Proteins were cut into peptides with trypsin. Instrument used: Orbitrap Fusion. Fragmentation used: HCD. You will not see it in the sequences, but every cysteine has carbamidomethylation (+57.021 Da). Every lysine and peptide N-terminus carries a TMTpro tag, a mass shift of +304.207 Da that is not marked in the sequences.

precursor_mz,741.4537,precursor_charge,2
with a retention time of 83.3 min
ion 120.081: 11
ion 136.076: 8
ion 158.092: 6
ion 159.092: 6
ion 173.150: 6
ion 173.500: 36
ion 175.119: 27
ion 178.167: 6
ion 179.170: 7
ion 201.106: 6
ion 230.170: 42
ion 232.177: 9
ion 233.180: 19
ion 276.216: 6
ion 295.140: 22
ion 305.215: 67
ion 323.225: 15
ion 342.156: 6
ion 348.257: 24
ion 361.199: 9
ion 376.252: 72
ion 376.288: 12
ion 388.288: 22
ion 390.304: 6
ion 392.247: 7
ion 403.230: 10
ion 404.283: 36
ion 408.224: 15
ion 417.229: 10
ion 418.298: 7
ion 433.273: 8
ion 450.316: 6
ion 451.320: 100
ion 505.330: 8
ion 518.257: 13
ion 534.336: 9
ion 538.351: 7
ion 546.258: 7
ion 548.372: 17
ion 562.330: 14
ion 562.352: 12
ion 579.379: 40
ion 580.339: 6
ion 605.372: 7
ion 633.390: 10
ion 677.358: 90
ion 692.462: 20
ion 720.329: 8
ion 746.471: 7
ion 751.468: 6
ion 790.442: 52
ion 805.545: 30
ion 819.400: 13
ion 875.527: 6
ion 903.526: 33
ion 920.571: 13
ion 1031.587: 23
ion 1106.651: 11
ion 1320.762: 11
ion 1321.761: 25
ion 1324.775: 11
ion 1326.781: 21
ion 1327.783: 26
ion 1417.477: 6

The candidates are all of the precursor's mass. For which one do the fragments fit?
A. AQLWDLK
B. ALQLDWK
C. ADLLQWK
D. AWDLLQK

Candidate D: AWDLLQK. Totals of matched b and y ions: 4 for A, 4 for B, 4 for C and 12 for D.

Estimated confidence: 99%
Interpreted peaks: 451.32 is y1, 579.38 is y2, 692.46 is y3, 805.55 is y4, 920.57 is y5, 1106.65 is y6, 376.25 is b1, 562.33 is b2, 677.36 is b3, 790.44 is b4, 903.53 is b5, 1031.59 is b6, 562.35 is y2-NH3, 348.26 is a1, 534.34 is a2, 875.53 is a5, 159.09 is immonium W, 305.22 is cleaved tag